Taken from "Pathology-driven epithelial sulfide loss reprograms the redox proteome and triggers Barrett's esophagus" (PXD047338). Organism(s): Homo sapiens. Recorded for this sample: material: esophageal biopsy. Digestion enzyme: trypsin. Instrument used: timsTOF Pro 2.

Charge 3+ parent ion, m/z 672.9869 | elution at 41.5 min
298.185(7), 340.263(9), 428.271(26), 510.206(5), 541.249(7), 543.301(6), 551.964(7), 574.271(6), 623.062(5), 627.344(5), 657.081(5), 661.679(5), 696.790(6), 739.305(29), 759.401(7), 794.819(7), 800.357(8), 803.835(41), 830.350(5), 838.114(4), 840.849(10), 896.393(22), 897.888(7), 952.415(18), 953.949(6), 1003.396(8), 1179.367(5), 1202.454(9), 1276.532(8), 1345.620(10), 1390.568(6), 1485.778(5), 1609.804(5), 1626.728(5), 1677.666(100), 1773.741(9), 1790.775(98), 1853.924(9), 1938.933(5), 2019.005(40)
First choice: ILLAESNSADDETDDPRR
Confidence: good, 90%
Modifications: none
Molecular formula: C81H133N25O35
Calculated monoisotopic mass: 2015.9396 Da
Mass error: -0.4 ppm
Share of listed intensity explained: 59%
Protein: 2'-5'-oligoadenylate synthase 1 (OAS1, P00973)
Location: 344-361
Species: Homo sapiens
Termini: one end was not made by the enzyme
Ion assignments:
| m/z | ion |
|---|---|
| 1677.666 | y15 |
| 1790.775 | y16 |
| 803.835 | y14^2+ |
| 739.305 | y13^2+ |
| 428.271 | y3 |
| 340.263 | b3 |
| 1773.741 | y16-17 |
| 1276.532 | y11 |
| 794.819 | y14-18^2+ |
| 543.301 | y4 |
| 1390.568 | y12 |
| 830.350 | y15-18^2+ |